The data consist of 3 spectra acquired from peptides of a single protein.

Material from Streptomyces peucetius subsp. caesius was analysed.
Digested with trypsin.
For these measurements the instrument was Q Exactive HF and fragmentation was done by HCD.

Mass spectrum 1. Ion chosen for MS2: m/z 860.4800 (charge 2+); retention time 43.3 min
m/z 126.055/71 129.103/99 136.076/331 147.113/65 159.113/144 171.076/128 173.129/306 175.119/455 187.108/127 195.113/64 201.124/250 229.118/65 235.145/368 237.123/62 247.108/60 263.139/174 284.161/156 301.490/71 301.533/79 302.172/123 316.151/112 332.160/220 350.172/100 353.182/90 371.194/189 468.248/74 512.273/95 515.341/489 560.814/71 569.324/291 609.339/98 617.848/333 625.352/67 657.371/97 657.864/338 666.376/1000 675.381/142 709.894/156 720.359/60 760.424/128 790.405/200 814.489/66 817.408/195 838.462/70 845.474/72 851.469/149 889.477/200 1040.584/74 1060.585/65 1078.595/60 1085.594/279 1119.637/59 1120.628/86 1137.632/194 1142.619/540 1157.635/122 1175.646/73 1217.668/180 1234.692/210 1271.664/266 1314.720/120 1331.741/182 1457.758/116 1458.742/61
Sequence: SITSPPPPEALDALRR
Confidence: probable
Not ruled out: none close
Labelled peaks: 173.129 a2; 175.119 y1; 195.113 internal-PP; 201.124 b2; 229.118 internal-LD; 284.161 b3-18; 302.172 b3; 371.194 b4-18; 468.248 b5-18; 515.341 y4; 560.814 y10-17^2; 569.324 y10^2; 609.339 y11-17^2; 617.848 y11^2; 657.371 y12-18^2; 657.864 y12-17^2; 666.376 y12^2; 709.894 y13^2; 760.424 y14^2; 814.489 y7; 851.469 prec-18^2; 1040.584 y9; 1119.637 y10-18; 1137.632 y10; 1217.668 y11-17; 1234.692 y11; 1314.720 y12-17; 1331.741 y12
Probable co-eluting peptide: YVSVEGPVVDTVQATR, 2+, precursor 860.45. Ions: 263.139 b2; 350.172 b3; 675.381 y6; 790.405 y7; 889.477 y8; 1085.594 y10; 1142.619 y11; 1271.664 y12; 1457.758 y14

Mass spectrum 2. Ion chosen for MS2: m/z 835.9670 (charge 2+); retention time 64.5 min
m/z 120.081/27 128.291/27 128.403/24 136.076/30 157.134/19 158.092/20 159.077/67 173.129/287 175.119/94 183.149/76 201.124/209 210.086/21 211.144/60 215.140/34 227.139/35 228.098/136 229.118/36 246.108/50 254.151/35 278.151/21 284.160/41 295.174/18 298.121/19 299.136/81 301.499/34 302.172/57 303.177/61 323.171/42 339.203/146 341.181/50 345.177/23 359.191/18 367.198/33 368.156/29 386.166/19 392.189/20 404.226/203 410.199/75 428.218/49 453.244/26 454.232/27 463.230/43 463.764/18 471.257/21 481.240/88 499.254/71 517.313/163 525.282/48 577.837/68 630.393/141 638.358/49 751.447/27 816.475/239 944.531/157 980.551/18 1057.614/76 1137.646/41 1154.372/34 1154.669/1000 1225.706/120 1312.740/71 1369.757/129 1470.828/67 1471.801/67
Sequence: SLTGSAPLQWLITQR
Confidence: secure
Not ruled out: none close
Labelled peaks: 158.092 y1-17; 159.077 internal-TG; 173.129 a2; 175.119 y1; 183.149 internal-PL-28; 201.124 b2; 211.144 internal-PL; 215.140 internal-LT; 228.098 internal-TGS-18; 246.108 internal-TGS; 284.160 b3-18; 302.172 b3; 303.177 y2; 339.203 internal-PLQ; 341.181 b4-18; 359.191 b4; 404.226 y3; 428.218 b5-18; 463.764 y7-18^2; 499.254 b6-18; 517.313 y4; 525.282 internal-PLQW; 577.837 y9^2; 630.393 y5; 751.447 internal-PLQWLI; 816.475 y6; 944.531 y7; 1057.614 y8; 1137.646 y9-17; 1154.669 y9; 1225.706 y10; 1312.740 y11; 1369.757 y12

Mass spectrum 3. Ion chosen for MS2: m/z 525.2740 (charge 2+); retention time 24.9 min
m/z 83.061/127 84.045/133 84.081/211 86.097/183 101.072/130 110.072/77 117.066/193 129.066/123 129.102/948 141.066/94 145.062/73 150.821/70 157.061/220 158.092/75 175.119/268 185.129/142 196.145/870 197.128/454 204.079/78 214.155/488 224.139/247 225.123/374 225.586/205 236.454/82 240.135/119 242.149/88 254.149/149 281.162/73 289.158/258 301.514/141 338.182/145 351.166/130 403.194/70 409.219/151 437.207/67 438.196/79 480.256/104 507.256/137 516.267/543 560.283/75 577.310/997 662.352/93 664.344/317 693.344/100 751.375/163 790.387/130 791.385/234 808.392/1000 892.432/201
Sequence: QLGSSPAAYR
Confidence: secure
Not ruled out: none close
Labelled peaks: 84.045 imm. Q-17; 86.097 imm. L/I; 101.072 a1; 117.066 internal-GS-28; 145.062 internal-GS; 158.092 y1-17; 175.119 y1; 214.155 a2; 224.139 b2-18; 225.123 b2-17; 240.135 internal-PAA; 242.149 b2; 281.162 b3-18; 289.158 y5^2; 338.182 y2; 409.219 y3; 480.256 y4; 516.267 prec-18^2; 560.283 y5-17; 577.310 y5; 664.344 y6; 751.375 y7; 790.387 y8-18; 808.392 y8

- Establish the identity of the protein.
  Helix-turn-helix domain-containing protein (OGH68_12710, A0ABY6I5Z3).

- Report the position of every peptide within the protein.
  SITSPPPPEALDALRR (97-112), SLTGSAPLQWLITQR (269-283), QLGSSPAAYR (320-329).

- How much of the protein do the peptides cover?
  41 of 400 residues (10%).